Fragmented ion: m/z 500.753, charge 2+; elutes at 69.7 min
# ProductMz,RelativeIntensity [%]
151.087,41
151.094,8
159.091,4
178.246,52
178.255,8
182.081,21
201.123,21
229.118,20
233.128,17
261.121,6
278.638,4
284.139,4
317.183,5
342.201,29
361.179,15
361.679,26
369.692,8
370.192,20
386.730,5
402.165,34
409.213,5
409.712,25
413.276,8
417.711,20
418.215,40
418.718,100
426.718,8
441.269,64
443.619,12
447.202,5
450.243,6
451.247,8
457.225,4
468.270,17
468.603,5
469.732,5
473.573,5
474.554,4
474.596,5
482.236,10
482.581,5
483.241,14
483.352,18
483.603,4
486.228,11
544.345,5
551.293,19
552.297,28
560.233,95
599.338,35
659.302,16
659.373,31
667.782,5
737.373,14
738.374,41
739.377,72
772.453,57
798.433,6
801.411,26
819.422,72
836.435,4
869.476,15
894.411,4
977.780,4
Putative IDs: {"LIDVGTGYY": "98%"}
Mods: none
Calculated mass: 999.4913 Da
Backbone bonds with an ion: 4 of 8
Order not shown by the fragments: L1-D3, G5-T6, G7-Y8
Assigned peaks:
182.081  y1+
402.165  y3+
560.233  y5+
659.302  y6+
342.201  b3+
441.269  b4+
599.338  b6+
819.422  b8+
801.411  b8-H2O+
413.276  a4+

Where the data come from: Sample origin: Homo sapiens. Conditions of this sample: material: CD34-enriched hematopoietic progenitor cells from mobilized blood; clinical group: benign (no hematological malignancy); extract: HLA class I peptides (W6/32 immunoaffinity); method: nano-LC-MS/MS, Orbitrap Fusion Lumos, CID, positive. The peptides were measured without protease digestion. The experiment used CID for fragmentation.